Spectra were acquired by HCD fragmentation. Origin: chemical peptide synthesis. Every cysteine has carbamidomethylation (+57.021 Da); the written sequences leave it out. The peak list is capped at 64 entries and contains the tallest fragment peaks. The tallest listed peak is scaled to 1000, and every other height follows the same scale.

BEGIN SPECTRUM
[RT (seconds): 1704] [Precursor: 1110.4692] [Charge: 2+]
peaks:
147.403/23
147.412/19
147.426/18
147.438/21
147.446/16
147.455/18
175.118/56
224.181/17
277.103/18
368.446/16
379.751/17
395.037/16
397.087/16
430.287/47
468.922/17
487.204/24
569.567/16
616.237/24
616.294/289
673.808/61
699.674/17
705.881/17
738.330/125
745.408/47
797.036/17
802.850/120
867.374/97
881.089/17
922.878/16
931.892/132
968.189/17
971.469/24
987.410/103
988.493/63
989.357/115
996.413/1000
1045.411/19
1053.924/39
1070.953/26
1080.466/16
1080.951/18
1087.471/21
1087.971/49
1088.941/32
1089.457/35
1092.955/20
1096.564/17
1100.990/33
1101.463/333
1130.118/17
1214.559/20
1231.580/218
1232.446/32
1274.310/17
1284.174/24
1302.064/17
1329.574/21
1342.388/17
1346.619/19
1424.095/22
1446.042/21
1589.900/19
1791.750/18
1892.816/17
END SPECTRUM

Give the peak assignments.
- y1, 175.118
- y3, 430.287
- y5, 745.408
- y8, 988.493
- y10, 1231.580
- y10²⁺, 616.294
- y11, 1346.619
- y11²⁺, 673.808
- y12²⁺, 738.330
- y13²⁺, 802.850
- y14²⁺, 867.374
- y15²⁺, 931.892
- y16²⁺, 996.413
- y17²⁺, 1053.924
- b4, 487.204
- b5, 616.237
- b8, 989.357
- b10, 1232.446
- y8-NH3, 971.469
- y10-NH3, 1214.559
- y11-NH3, 1329.574
- y15-H2O²⁺, 922.878
- y16-H2O²⁺, 987.410
- y17-NH3²⁺, 1045.411
- prec-H2O²⁺, 1101.463

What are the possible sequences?
LDEEEEEDNEGGEWERVR, 0.99

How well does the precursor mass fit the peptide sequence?
The calculated m/z comes out at 1110.4698, for an error of -0.5 ppm.